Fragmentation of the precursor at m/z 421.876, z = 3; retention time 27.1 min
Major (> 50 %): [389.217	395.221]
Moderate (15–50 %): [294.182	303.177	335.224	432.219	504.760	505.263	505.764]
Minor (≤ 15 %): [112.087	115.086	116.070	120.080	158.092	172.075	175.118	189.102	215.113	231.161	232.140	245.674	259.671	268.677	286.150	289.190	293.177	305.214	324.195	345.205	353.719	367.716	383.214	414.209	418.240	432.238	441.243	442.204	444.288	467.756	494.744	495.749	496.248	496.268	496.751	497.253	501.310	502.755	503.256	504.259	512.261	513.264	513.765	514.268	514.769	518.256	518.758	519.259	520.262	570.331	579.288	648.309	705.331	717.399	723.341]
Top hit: [TMTpro]-RGS[Phospho]FEAGR
Confidence: secure, 99%
Molecular formula: C44[13C]7H84N15[15N]2O18P
Matched intensity: 44%
Measured neutral mass: 1262.606 Da
Residues whose order the peaks leave open: none
Identified fragments:
| m/z | ion |
|---|---|
| 389.22 | p-H3PO4 3+ |
| 303.18 | y3 |
| 294.18 | b3-H3PO4 2+ |
| 432.22 | y4 |
| 175.12 | y1 |
| 705.33 | y7-H3PO4 |
| 158.09 | y1-NH3 |
| 579.29 | y5 |
| 414.21 | y4-H2O |
| 231.16 | b1 2+ |
| 432.24 | b5-H3PO4 2+ |
| 120.08 | immonium F |
| 215.11 | y2-NH3 |
| 648.31 | y6-H3PO4 |
| 232.14 | y2 |
| 112.09 | immonium R-NH3 |
| 501.31 | b2-NH3 |
| 259.67 | b2 2+ |
| 286.15 | y3-NH3 |
| 467.76 | b6-H3PO4 2+ |
| 367.72 | b4-H3PO4 2+ |
| 496.27 | b7-H3PO4 2+ |
| 305.21 | cleaved tag |

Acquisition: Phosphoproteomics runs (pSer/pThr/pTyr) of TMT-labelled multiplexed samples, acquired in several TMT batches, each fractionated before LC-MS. Experimental condition: fraction: 5. The enzyme used for digestion was trypsin. Fragmentation method: HCD.